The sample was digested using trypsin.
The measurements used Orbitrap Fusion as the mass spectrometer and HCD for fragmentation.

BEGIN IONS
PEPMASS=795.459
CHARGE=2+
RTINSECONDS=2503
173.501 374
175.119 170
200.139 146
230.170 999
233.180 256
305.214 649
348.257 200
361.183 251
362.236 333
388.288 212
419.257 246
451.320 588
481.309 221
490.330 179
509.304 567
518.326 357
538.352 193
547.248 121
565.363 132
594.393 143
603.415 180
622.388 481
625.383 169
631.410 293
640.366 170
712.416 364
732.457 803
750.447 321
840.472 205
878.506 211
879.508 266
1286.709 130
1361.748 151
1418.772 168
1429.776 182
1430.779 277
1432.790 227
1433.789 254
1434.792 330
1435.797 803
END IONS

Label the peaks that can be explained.
451.32 = y1, 538.35 = y2, 625.38 = y3, 712.42 = y4, 840.47 = y5, 362.24 = b1, 509.30 = b2, 622.39 = b3, 750.45 = b4, 878.51 = b5, 481.31 = a2, 594.39 = a3, 305.21 = intact tag

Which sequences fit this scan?
(+304.21)-GFLQQSSSK(+304.21)
ID confidence: confident, 99%

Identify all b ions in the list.
b1, b2, b3, b4 and b5.